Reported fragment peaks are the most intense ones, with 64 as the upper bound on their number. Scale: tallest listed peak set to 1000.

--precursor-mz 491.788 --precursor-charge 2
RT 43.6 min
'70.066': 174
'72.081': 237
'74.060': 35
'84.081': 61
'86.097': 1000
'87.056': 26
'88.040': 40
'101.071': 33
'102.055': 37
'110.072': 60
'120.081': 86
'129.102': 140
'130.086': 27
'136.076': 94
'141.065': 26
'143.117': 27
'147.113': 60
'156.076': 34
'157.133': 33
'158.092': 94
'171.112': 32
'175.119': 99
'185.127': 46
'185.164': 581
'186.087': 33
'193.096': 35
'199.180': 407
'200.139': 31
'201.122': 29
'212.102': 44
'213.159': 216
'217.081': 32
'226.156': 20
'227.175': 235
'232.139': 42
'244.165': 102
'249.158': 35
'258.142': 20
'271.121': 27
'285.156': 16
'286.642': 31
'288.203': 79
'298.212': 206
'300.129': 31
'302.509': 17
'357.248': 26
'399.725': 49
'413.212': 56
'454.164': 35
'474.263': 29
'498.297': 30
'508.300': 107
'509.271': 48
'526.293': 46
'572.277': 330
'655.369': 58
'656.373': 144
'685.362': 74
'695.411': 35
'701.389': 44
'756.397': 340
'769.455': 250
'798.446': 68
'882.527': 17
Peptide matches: {"IIALPNEGR": "near certain"}
Mods: none
Monoisotopic mass: 981.5607 Da
Matched intensity: 49%
Precursor neutral mass: 981.561 Da
Fragment annotation: imm P = 70.066, imm L/I = 86.097, imm N = 87.056, imm E = 102.055, int IA-CO = 157.133, y1-NH3 = 158.092, y1 = 175.119, int IA = 185.127, a2 = 199.180, int PN = 212.102, b2 = 227.175, y2 = 232.139, y5 2+ = 286.642, b3 = 298.212, y5 = 572.277, y6 = 685.362, y7 = 756.397

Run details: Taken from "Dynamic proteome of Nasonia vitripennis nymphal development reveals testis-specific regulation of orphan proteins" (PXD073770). The sample was sourced from Nasonia vitripennis. Protein digestion was performed with trypsin. Instrument = Q Exactive HF.